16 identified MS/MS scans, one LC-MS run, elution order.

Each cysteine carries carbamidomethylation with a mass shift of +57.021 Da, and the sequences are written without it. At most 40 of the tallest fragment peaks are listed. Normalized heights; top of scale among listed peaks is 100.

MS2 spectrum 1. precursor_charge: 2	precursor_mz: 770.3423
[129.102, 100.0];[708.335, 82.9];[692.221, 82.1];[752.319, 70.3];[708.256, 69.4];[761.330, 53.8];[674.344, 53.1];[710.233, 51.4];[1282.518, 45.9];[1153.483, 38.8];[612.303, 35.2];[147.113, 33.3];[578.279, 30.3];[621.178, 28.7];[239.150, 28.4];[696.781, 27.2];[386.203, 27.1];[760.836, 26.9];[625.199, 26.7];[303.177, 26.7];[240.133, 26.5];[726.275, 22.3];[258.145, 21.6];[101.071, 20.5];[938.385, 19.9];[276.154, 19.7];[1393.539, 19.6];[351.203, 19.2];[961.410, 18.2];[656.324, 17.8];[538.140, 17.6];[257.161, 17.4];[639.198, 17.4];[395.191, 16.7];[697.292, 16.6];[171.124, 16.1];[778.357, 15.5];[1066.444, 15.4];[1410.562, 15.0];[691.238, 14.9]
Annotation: {"y1-H2O": 129.102, "b7": 761.330, "y12": 1282.518, "y11": 1153.483, "y1": 147.113, "y5": 578.279, "b2-H2O": 239.150, "b13^2": 696.781, "b3": 386.203, "p-H2O^2": 760.836, "b2-NH3": 240.133, "y2-H2O": 258.145, "Imm-Q": 101.071, "y8": 938.385, "y2": 276.154, "y13-NH3": 1393.539, "b9": 961.410, "b2": 257.161, "y13-NH3^2": 697.292, "y7": 778.357, "y10": 1066.444, "y13": 1410.562}
Best hit: KQESGACAESSQEK at M+1
Estimated confidence: high, 99%
Theoretical neutral mass: 1537.6679 Da
Observed mass: 1538.670 Da (M+1 peak)

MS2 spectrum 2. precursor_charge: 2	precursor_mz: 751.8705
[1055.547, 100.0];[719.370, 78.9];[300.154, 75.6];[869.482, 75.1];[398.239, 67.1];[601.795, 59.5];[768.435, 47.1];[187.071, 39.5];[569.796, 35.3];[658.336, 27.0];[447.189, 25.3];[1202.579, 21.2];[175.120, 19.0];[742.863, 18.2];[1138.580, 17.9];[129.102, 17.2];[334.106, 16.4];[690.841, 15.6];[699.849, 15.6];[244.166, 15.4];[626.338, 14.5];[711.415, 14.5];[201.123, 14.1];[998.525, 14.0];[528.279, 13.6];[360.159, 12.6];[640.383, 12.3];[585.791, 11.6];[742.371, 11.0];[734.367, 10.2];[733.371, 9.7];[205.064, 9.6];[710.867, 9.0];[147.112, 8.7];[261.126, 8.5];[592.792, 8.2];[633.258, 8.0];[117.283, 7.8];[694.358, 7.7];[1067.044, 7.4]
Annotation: {"y11": 1055.547, "p-CH4SO^2": 719.370, "b3": 300.154, "y9": 869.482, "y4": 398.239, "y12^2": 601.795, "y8": 768.435, "b2": 187.071, "y12-CH4SO^2": 569.796, "y13^2": 658.336, "b4": 447.189, "y12": 1202.579, "p-NH3^2": 742.863, "y12-CH4SO": 1138.580, "y1-H2O": 129.102, "internal M[Oxidation]GE": 334.106, "y2": 244.166, "y13-CH4SO^2": 626.338, "y7": 711.415, "y10": 998.525, "y11^2": 528.279, "y6": 640.383, "p-H2O^2": 742.371, "internal M[Oxidation]G": 205.064, "y1": 147.112, "internal LM[Oxidation]": 261.126, "y12-H2O^2": 592.792, "b6": 633.258}
Best hit: DALM[Oxidation]GETGANKPGPK at M+1
Estimated confidence: high, 99%
Theoretical neutral mass: 1500.7242 Da
Observed mass: 1501.726 Da (M+1 peak)

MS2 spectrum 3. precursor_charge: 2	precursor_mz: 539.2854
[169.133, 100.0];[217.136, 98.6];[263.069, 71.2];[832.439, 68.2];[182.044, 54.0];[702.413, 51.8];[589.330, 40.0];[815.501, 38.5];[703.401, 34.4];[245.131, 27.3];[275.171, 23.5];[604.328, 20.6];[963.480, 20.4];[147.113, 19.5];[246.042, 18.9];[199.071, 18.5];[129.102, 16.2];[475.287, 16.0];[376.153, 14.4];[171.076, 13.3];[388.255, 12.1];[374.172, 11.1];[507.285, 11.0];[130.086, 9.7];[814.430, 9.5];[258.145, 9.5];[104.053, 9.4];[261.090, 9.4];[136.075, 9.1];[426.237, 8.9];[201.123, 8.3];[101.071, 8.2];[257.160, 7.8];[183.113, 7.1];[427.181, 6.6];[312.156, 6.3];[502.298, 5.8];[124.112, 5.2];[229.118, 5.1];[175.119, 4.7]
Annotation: {"a2": 217.136, "y7": 832.439, "y6": 703.401, "b2": 245.131, "y2": 275.171, "y5": 604.328, "y8": 963.480, "y1": 147.113, "y1-H2O": 129.102, "y4": 475.287, "y3": 388.255, "b3": 374.172, "y1-NH3": 130.086, "y7-H2O": 814.430, "y2-NH3": 258.145, "Imm-M": 104.053, "internal ME": 261.090, "internal SL": 201.123, "Imm-Q": 101.071, "y2-H2O": 257.160, "internal SL-H2O": 183.113, "internal EV": 229.118}
Best hit: LMEVESLQK at M+1
Estimated confidence: fairly high, 90%
Theoretical neutral mass: 1075.5583 Da
Observed mass: 1076.556 Da (M+1 peak)
Likely interfering peptide: DM[Oxidation]IISNLGAK, charge 2, m/z 539.28; its peaks: b2 263.069, b3 376.153, y5 502.298, y6 589.330, y7 702.413, y8 815.501

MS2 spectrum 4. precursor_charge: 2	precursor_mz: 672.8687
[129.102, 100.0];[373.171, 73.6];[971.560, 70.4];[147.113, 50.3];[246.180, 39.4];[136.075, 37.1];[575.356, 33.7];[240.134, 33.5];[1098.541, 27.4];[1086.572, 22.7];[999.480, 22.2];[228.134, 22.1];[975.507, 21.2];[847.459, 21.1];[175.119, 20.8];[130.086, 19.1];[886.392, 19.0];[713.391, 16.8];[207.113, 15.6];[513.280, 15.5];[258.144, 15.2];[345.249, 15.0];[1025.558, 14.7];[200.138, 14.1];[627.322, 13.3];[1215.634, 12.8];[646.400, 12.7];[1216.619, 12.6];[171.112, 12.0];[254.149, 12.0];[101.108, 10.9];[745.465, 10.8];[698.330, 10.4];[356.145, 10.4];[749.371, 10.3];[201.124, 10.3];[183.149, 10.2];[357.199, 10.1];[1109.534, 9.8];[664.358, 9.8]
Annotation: {"y1-H2O": 129.102, "b3": 373.171, "y9": 971.560, "y1": 147.113, "y2": 246.180, "b2-H2O": 240.134, "b10": 1098.541, "y10": 1086.572, "b9": 999.480, "y1-NH3": 130.086, "b8": 886.392, "b2": 258.144, "y3": 345.249, "y11": 1215.634, "y6": 646.400, "a1": 101.108, "y7": 745.465, "b6": 698.330, "b3-NH3": 356.145}
Best hit: KEDPEVGMLVVK at M+1
Estimated confidence: high, 99%
Theoretical neutral mass: 1342.7166 Da
Observed mass: 1343.723 Da (M+1 peak)

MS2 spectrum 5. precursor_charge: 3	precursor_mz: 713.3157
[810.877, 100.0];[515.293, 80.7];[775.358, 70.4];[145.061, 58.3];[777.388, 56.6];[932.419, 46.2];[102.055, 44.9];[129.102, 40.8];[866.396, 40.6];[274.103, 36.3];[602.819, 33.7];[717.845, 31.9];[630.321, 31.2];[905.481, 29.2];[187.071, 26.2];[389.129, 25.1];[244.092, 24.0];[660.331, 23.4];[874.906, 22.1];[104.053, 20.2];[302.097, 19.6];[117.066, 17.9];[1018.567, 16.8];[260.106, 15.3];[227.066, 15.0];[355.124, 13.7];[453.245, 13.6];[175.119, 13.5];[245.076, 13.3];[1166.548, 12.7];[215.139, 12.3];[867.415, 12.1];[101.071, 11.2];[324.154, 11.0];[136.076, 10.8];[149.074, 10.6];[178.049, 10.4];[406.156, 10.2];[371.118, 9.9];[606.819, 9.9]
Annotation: {"y15^2": 810.877, "y5": 515.293, "y14^2": 775.358, "b2": 145.061, "y7": 777.388, "y17^2": 932.419, "Imm-E": 102.055, "y16-NH3^2": 866.396, "b3": 274.103, "y11^2": 602.819, "y13^2": 717.845, "y6": 630.321, "y8": 905.481, "internal GE": 187.071, "b4": 389.129, "internal DQ": 244.092, "y12^2": 660.331, "y16^2": 874.906, "internal GED": 302.097, "a2": 117.066, "y9": 1018.567, "internal ED-H2O": 227.066, "y8^2": 453.245, "y1": 175.119, "internal ED": 245.076, "Imm-Q": 101.071, "b4-H2O": 371.118}
Best hit: SGEDQADDDGELKFDGPVSR at M+1
Estimated confidence: high, 99%
Theoretical neutral mass: 2135.9243 Da
Observed mass: 2136.925 Da (M+1 peak)

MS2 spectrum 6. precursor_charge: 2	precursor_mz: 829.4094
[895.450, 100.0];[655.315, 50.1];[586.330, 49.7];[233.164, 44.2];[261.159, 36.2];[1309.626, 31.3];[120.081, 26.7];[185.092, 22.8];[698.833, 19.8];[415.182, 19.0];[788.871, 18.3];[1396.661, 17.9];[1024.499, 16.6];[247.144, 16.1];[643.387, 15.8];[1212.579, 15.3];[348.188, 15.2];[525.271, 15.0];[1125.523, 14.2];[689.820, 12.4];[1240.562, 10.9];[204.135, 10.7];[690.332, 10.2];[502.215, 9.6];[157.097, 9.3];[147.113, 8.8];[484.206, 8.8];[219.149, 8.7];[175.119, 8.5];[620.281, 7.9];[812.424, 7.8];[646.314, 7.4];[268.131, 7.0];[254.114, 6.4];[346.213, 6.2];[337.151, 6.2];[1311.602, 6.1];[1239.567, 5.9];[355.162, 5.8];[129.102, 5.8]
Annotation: {"y9": 895.450, "y13^2": 655.315, "a2": 233.164, "b2": 261.159, "y13": 1309.626, "Imm-F": 120.081, "internal SP": 185.092, "y14^2": 698.833, "internal PSTE": 415.182, "y14": 1396.661, "y10": 1024.499, "y12": 1212.579, "b3": 348.188, "y5": 525.271, "y14-H2O^2": 689.820, "y2": 204.135, "internal VG": 157.097, "y1": 147.113, "y13-H2O^2": 646.314, "y1-H2O": 129.102}
Best hit: FLSPSTEPSSVGTYGK at M+1
Estimated confidence: high, 99%
Theoretical neutral mass: 1655.8043 Da
Observed mass: 1656.804 Da (M+1 peak)

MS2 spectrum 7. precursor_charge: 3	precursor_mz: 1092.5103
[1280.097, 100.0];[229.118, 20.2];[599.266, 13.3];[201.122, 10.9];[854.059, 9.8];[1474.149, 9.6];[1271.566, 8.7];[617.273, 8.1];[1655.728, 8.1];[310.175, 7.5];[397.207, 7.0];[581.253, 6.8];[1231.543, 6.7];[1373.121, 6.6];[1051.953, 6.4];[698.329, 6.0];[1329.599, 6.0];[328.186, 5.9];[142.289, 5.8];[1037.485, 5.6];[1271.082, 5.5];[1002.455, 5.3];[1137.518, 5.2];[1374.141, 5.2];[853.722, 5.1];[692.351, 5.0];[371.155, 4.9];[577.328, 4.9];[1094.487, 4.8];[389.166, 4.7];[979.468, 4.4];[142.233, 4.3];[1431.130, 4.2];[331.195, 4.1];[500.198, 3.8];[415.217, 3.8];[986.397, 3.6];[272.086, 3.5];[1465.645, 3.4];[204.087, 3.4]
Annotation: {"y24^2": 1280.097, "b2": 229.118, "b6-H2O": 599.266, "a2": 201.122, "y28^2": 1474.149, "y24-NH3^2": 1271.566, "b6": 617.273, "b3-H2O": 310.175, "b4-H2O": 397.207, "y11": 1231.543, "y26^2": 1373.121, "b7-H2O": 698.329, "y25^2": 1329.599, "b3": 328.186, "y19^2": 1037.485, "y24-H2O^2": 1271.082, "y21^2": 1137.518, "y6": 692.351, "y5": 577.328, "y10": 1094.487, "internal VSDS": 389.166, "y9": 979.468, "b4": 415.217, "y28-NH3^2": 1465.645}
Best hit: EVVSDSVPSTAEAAQDDIKTHDTADDTTLSR at M+1
Estimated confidence: fairly high, 90%
Theoretical neutral mass: 3273.5121 Da
Observed mass: 3274.509 Da (M+1 peak)

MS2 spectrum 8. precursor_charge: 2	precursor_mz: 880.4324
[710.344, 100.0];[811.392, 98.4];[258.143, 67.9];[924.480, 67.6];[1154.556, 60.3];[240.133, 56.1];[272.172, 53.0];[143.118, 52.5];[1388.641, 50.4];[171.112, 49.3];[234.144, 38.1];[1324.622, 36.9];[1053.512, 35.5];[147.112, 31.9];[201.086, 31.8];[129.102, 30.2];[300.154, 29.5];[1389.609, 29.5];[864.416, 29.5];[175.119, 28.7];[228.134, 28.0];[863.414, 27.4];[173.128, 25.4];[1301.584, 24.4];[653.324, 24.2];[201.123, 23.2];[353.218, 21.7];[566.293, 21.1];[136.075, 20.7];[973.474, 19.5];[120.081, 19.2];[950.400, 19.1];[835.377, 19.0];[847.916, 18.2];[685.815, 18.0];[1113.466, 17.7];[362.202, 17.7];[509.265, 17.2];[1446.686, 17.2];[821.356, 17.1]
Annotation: {"y7": 710.344, "y8": 811.392, "b3": 258.143, "y9": 924.480, "y11": 1154.556, "b3-H2O": 240.133, "a2": 143.118, "y13": 1388.641, "b2": 171.112, "y2": 234.144, "y10": 1053.512, "y1": 147.112, "y1-H2O": 129.102, "internal SL-CO": 173.128, "y12": 1301.584, "y6": 653.324, "internal SL": 201.123, "b4-H2O": 353.218, "y5": 566.293, "Imm-F": 120.081, "b8": 835.377, "y13-H2O^2": 685.815, "y3": 362.202, "y4": 509.265}
Best hit: AVSLSM[Oxidation]TELTGSGFQSK at M+1
Estimated confidence: high, 99%
Theoretical neutral mass: 1757.8506 Da
Observed mass: 1758.850 Da (M+1 peak)

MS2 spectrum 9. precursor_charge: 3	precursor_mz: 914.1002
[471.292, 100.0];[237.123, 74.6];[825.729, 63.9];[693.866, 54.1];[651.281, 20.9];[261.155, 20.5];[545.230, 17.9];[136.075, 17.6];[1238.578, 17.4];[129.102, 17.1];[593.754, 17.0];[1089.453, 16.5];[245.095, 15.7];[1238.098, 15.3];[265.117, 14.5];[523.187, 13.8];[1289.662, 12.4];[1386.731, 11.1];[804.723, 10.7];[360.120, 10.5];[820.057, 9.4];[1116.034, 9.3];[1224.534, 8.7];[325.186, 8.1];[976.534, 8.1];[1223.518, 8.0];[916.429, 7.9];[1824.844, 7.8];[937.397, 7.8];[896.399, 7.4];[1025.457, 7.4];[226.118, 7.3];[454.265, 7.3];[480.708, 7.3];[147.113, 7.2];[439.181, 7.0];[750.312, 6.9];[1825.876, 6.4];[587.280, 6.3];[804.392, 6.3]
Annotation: {"y4": 471.292, "a2": 237.123, "y21^3": 825.729, "y12^2": 693.866, "internal PM[Oxidation]DYK": 651.281, "y2": 261.155, "Imm-Y": 136.075, "y1-H2O": 129.102, "internal PM[Oxidation]": 245.095, "y21^2": 1238.098, "b2": 265.117, "internal YPM[Oxidation]D": 523.187, "y11": 1289.662, "y12": 1386.731, "internal PM[Oxidation]D": 360.120, "y19^2": 1116.034, "b10": 1224.534, "internal PLN": 325.186, "y8": 976.534, "y4-NH3": 454.265, "y1": 147.113, "internal PPDE": 439.181}
Best hit: TYPM[Oxidation]DYKPPDEPPSEYQTIPLNK at M+1
Estimated confidence: fairly high, 85%
Runners-up: other, very low, 15%
Theoretical neutral mass: 2738.2785 Da
Observed mass: 2739.279 Da (M+1 peak)

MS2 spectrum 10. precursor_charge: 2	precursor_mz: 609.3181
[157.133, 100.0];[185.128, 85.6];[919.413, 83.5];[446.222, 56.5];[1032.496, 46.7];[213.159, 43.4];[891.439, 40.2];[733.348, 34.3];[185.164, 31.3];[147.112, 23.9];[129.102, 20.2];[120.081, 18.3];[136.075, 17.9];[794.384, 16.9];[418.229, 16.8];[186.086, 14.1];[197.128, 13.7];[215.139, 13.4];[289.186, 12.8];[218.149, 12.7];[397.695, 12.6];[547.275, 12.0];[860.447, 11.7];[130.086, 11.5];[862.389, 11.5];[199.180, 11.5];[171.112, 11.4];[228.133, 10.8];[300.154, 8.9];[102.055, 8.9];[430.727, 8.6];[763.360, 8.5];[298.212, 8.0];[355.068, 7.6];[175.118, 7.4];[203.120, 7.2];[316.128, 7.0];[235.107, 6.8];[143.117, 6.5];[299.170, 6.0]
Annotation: {"a2": 157.133, "b2": 185.128, "y8": 919.413, "y9": 1032.496, "y6": 733.348, "y1": 147.112, "y1-H2O": 129.102, "y4": 418.229, "y3": 289.186, "y2": 218.149, "y5": 547.275, "y1-NH3": 130.086, "y7": 862.389, "internal LG": 171.112, "internal LGE": 300.154, "Imm-E": 102.055, "b3": 298.212, "internal EW": 316.128, "internal LG-CO": 143.117}
Best hit: ALLGEWEEAAK at M+1
Estimated confidence: high, 99%
Theoretical neutral mass: 1215.6136 Da
Observed mass: 1216.622 Da (M+1 peak)

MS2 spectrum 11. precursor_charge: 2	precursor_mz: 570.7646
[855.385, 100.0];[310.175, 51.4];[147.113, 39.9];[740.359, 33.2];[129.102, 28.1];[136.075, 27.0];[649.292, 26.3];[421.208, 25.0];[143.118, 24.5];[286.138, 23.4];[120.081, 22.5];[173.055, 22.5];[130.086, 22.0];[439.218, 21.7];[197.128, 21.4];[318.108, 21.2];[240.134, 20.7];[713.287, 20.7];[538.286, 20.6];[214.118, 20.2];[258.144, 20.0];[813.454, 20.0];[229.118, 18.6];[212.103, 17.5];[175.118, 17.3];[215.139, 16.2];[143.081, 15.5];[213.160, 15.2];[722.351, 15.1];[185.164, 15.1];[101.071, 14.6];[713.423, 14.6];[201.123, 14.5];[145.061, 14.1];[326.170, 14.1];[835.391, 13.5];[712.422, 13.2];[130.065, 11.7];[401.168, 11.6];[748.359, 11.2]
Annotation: {"y6": 855.385, "y2": 310.175, "y1": 147.113, "y5": 740.359, "y1-H2O": 129.102, "Imm-Y": 136.075, "y3-H2O": 421.208, "b3": 286.138, "b2": 173.055, "y1-NH3": 130.086, "y3": 439.218, "internal DW[Oxidation]": 318.108, "y4": 538.286, "a3": 258.144, "internal ID": 229.118, "y5-H2O": 722.351, "internal ID-CO": 201.123, "a2": 145.061, "b4": 401.168}
Best hit: DGIDW[Oxidation]VEYK
Estimated confidence: fairly high, 90%
Theoretical neutral mass: 1139.5135 Da
Observed mass: 1139.515 Da

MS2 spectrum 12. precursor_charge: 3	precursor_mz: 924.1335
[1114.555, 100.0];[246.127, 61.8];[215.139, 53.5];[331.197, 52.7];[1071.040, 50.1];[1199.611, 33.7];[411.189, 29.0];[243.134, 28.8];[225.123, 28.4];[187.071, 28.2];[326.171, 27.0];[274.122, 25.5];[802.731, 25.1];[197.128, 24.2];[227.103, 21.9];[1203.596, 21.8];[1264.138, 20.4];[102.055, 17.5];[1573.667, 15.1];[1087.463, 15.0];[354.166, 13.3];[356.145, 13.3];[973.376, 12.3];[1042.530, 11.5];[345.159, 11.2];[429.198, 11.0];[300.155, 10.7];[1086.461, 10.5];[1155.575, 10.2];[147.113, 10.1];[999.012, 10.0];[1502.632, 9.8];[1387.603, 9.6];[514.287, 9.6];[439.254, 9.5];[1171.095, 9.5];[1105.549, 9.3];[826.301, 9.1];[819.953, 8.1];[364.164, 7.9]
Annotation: {"y20^2": 1114.555, "a2": 215.139, "y3": 331.197, "y19^2": 1071.040, "y22^2": 1199.611, "b4-H2O": 411.189, "b2": 243.134, "b2-H2O": 225.123, "internal EG": 187.071, "internal EP": 227.103, "y23^2": 1264.138, "a1": 102.055, "b3-H2O": 354.166, "y18^2": 1042.530, "b4": 429.198, "internal LEG": 300.155, "b21^2": 1155.575, "y1": 147.113, "y17^2": 999.012, "y21^2": 1171.095, "y20-H2O^2": 1105.549, "y14^2": 819.953}
Best hit: ELEGLSGSNEDIDRPLLLEQTEPSK at M+1
Estimated confidence: fairly high, 90%
Theoretical neutral mass: 2768.3716 Da
Observed mass: 2769.379 Da (M+1 peak)

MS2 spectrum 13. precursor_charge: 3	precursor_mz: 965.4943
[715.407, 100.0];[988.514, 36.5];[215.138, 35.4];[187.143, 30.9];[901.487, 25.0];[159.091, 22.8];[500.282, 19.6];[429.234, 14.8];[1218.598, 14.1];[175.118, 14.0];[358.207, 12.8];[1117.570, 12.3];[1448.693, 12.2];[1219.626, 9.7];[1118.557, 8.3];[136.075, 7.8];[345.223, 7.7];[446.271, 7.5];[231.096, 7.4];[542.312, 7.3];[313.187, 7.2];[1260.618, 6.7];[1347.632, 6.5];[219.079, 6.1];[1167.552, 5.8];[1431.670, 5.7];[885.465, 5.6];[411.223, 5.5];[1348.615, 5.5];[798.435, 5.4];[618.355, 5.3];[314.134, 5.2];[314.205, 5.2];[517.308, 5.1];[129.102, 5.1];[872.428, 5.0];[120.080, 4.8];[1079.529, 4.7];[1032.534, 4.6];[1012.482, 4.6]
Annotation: {"y7": 715.407, "y9": 988.514, "b2": 215.138, "a2": 187.143, "y8": 901.487, "Imm-W": 159.091, "y5-NH3": 500.282, "b4": 429.234, "y11": 1218.598, "y1": 175.118, "y7^2": 358.207, "y10": 1117.570, "y13": 1448.693, "y3": 345.223, "y4": 446.271, "internal TE": 231.096, "b5": 542.312, "y12": 1347.632, "y22-NH3^2": 1167.552, "y13-NH3": 1431.670, "b4-H2O": 411.223, "y6": 618.355, "b3": 314.205, "y5": 517.308, "b8": 872.428, "b10-H2O": 1012.482}
Best hit: TIVDISNEGTLSTLTETESWPTATAVR at M+2
Estimated confidence: high, 99%
Theoretical neutral mass: 2891.4400 Da
Observed mass: 2893.461 Da (M+2 peak)

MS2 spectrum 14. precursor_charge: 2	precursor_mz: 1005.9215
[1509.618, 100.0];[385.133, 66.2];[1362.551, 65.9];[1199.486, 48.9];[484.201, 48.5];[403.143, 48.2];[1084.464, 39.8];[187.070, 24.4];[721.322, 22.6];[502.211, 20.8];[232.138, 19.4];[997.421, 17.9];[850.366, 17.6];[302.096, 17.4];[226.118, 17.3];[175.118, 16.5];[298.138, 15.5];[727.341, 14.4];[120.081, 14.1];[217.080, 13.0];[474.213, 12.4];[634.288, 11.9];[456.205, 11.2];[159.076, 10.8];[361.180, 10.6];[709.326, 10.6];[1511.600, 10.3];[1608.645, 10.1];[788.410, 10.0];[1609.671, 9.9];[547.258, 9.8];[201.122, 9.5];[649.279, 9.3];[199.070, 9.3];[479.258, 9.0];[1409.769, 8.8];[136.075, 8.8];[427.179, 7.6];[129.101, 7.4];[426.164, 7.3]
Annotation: {"y12": 1509.618, "b4-H2O": 385.133, "y11": 1362.551, "y10": 1199.486, "b5-H2O": 484.201, "b4": 403.143, "y9": 1084.464, "b2": 187.070, "y6": 721.322, "b5": 502.211, "y2": 232.138, "y8": 997.421, "y7": 850.366, "b3": 302.096, "y1": 175.118, "Imm-F": 120.081, "internal DT": 217.080, "a5": 474.213, "y5": 634.288, "a2": 159.076, "y3": 361.180, "y4": 547.258, "internal TV": 201.122, "b6": 649.279, "internal DT-H2O": 199.070, "Imm-Y": 136.075, "internal FYD": 426.164}
Best hit: DADTVFYDSFESSWEGR
Estimated confidence: high, 99%
Theoretical neutral mass: 2009.8279 Da
Observed mass: 2009.828 Da

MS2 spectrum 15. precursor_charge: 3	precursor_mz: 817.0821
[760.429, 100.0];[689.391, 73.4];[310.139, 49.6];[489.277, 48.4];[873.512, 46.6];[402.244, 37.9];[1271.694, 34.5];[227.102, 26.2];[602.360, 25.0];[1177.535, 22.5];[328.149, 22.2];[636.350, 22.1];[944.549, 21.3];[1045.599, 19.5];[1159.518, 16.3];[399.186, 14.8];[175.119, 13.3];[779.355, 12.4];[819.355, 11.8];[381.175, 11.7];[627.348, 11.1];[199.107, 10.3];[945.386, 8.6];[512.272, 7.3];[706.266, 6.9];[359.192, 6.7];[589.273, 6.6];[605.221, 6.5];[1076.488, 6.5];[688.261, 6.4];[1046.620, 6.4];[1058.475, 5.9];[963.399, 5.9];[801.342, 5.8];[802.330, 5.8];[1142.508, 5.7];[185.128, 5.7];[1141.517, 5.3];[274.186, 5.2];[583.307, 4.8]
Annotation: {"y8": 760.429, "y7": 689.391, "internal TPE-H2O": 310.139, "y5": 489.277, "y9": 873.512, "y4": 402.244, "y13": 1271.694, "internal PE": 227.102, "y6": 602.360, "b11": 1177.535, "internal TPE": 328.149, "y13^2": 636.350, "y10": 944.549, "y11": 1045.599, "b11-H2O": 1159.518, "internal PETA": 399.186, "y1": 175.119, "b7": 819.355, "y13-H2O^2": 627.348, "internal TP": 199.107, "b9-H2O": 945.386, "internal PETAI": 512.272, "b6": 706.266, "internal TLGS": 359.192, "b5": 605.221, "b10": 1076.488, "b6-H2O": 688.261, "b10-H2O": 1058.475, "b9": 963.399, "b7-H2O": 801.342, "b7-NH3": 802.330, "internal AI": 185.128, "y2": 274.186, "internal PETAIA": 583.307}
Best hit: LDDNM[Oxidation]TLGSLTPETAIASLSGAVR at M+1
Estimated confidence: high, 99%
Theoretical neutral mass: 2447.2214 Da
Observed mass: 2448.224 Da (M+1 peak)

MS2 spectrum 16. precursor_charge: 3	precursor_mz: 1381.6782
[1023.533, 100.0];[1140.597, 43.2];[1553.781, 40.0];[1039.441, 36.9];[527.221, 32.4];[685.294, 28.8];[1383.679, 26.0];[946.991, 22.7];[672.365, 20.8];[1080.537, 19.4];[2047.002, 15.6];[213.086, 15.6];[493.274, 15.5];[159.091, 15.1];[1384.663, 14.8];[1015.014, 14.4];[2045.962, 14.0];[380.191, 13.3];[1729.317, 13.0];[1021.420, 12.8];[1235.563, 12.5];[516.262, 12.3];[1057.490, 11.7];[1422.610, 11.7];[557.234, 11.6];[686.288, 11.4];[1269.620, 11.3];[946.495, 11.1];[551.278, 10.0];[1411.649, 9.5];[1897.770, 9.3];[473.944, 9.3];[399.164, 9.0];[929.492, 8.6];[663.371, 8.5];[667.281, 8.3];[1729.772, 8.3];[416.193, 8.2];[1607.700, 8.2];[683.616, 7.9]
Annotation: {"y20^2": 1023.533, "y11": 1140.597, "y15": 1553.781, "b10": 1039.441, "internal PDWQ": 527.221, "b6": 685.294, "y13": 1383.679, "y18^2 isotope": 946.991, "y6": 672.365, "y21^2": 1080.537, "internal PD": 213.086, "internal PGPQI": 493.274, "Imm-W": 159.091, "y20-NH3^2": 1015.014, "internal PGPQ": 380.191, "b10-H2O": 1021.420, "b12": 1235.563, "y5": 516.262, "b5": 557.234, "y12": 1269.620, "y18^2": 946.495, "internal PEGAPV": 551.278, "internal PDW": 399.164, "y9": 929.492, "b6-H2O": 667.281, "b15": 1607.700}
Best hit: ASPDWQPEGAPVGEWVGFANPGPQIGINEPNGTVRPDVSV at M+2
Estimated confidence: fairly high, 90%
Theoretical neutral mass: 4139.9977 Da
Observed mass: 4142.013 Da (M+2 peak)

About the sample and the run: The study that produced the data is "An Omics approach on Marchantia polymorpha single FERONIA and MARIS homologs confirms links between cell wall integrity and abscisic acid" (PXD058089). The sample under study is from Marchantia polymorpha. Proteins were subjected to digestion with trypsin. Setup: Q Exactive Plus, HCD.